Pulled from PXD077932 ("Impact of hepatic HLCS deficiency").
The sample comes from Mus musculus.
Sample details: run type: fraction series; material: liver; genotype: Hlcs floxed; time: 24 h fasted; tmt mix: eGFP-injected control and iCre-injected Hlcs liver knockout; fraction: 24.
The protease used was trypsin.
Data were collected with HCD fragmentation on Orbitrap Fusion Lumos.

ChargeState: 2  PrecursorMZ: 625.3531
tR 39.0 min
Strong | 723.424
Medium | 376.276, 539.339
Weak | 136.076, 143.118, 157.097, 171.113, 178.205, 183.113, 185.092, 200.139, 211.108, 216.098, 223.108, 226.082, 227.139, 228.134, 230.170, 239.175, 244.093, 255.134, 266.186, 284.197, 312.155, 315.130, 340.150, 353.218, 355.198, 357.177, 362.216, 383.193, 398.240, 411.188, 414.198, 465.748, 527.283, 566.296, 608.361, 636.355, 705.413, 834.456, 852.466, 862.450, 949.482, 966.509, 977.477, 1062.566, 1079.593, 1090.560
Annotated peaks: 136.08 -> imm(Y), 143.12 -> a2, 157.10 -> int(PS-CO), 171.11 -> b2, 185.09 -> int(PS), 200.14 -> int(IN-CO), 216.10 -> int(NE-CO), 226.08 -> int(NE-H2O), 228.13 -> int(IN), 230.17 -> intact tag, 244.09 -> int(NE), 266.19 -> b3-H2O, 284.20 -> b3, 357.18 -> int(INE), 362.22 -> y4 2+, 376.28 -> y1, 398.24 -> b4, 527.28 -> b5, 539.34 -> y2, 608.36 -> y3-H2O, 705.41 -> y4-H2O, 723.42 -> y4, 834.46 -> y5-H2O, 852.47 -> y5, 949.48 -> y6-NH3, 966.51 -> y6, 1062.57 -> y7-NH3, 1079.59 -> y7
Top candidate: AVINEPSYK(tmt) 0.99
Mods: a TMT 6/10/11-plex tag on K9
Formula: C54[13C]4H93N12[15N]O17
Calculated monoisotopic mass: 1248.6917 Da
Explained intensity: 88%
Bond coverage: 6 of 8
Organism: Mus musculus
Observed mass: 1248.692 Da
Residues the ladder does not order: A1-V2, P6-S7